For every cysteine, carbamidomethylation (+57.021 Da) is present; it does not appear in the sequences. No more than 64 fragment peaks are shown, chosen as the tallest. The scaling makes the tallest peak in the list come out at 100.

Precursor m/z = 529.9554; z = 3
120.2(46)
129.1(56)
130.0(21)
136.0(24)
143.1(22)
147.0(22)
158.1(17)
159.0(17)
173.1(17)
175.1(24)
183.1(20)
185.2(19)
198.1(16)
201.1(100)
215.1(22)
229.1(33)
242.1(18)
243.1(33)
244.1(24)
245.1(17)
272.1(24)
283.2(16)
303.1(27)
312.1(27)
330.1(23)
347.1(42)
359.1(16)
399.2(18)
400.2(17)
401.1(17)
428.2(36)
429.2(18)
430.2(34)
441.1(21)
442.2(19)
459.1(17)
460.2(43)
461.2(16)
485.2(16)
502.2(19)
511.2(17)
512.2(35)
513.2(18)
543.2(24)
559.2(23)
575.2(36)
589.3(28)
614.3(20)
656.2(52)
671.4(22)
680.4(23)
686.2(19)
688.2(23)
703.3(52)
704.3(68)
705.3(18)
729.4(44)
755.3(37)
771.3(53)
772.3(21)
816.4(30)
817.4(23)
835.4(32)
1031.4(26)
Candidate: DLLKDADLDEITVK (very strong)
Modified residues: none
Molecular formula: C69H118N16O26
Theoretical neutral mass: 1586.8403 Da
Error: +2.5 ppm
Explained intensity: 36%
Bonds covered: 9 of 13
From protein: DEK-C domain-containing protein (A0A913Y948)
Protein positions: 376-389
Observed mass: 1586.844 Da
Residues whose order the peaks leave open: D1-L2, L3-D5, T12-V13
Identified fragments:
- 129.1: y1-H2O+
- 147.0: y1+
- 201.1: a2+
- 229.1: b2+
- 330.1: y3-NH3+
- 347.1: y3+
- 460.2: y4+
- 461.2: y4+ isotope
- 502.2: y9++
- 589.3: y5+
- 656.2: b6+
- 680.4: y12++
- 686.2: y6-H2O+
- 704.3: y6+
- 705.3: y6+ isotope
- 771.3: b7+
- 772.3: b7+ isotope

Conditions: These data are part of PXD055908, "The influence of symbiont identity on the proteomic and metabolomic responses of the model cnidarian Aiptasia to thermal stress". The sample analysed here came from Exaiptasia diaphana. Recorded for this sample: material: host tissue fraction (symbionts removed). Proteolysis: trypsin. Instrument = Orbitrap Fusion Lumos; fragmentation = HCD. Fragments were measured at unit resolution, so match them within 0.5 m/z.